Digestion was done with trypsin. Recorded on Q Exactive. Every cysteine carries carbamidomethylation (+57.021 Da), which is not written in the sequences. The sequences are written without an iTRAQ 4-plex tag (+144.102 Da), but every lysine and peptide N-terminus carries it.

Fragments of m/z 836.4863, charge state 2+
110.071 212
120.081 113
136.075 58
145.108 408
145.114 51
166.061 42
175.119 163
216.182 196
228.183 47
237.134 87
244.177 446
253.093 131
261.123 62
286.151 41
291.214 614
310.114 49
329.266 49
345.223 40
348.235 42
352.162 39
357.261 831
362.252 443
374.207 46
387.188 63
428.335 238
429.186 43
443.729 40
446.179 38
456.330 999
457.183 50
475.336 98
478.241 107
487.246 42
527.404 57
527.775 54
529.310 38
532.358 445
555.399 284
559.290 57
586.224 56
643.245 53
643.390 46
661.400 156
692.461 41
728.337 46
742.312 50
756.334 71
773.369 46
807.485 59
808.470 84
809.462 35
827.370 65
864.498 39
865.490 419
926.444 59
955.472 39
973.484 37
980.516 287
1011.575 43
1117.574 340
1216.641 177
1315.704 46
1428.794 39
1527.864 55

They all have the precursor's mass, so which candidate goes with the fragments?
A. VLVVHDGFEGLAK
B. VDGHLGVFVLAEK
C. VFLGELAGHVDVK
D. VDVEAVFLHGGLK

Answer: A (VLVVHDGFEGLAK). Series b and y, matched ions: 21 for A, 3 for B, 3 for C and 3 for D.

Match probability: 0.99
Peaks accounted for: 456.33 [b3] | 357.26 [b2] | 291.21 [y1] | 244.18 [b1] | 532.36 [y4] | 362.25 [y2] | 865.49 [y7] | 145.11 [whole tag] | 1117.57 [y9] | 980.52 [y8] | 555.40 [b4] | 428.34 [a3] | 110.07 [imm. H] | 216.18 [a1] | 1216.64 [y10] | 661.40 [y5] | 253.09 [internal HD] | 120.08 [imm. F] | 475.34 [y3] | 237.13 [internal VH] | 808.47 [y6] | 807.49 [b6] | 559.29 [y9++] | 527.40 [a4] | 457.18 [internal HDGF] | 329.27 [a2] | 310.11 [internal HDG] | 1315.70 [y11] | 643.39 [y5-H2O] | 1011.58 [b8] | 692.46 [b5] | 345.22 [y2-NH3] | 1428.79 [y12] | 352.16 [internal VHD] | 864.50 [b7]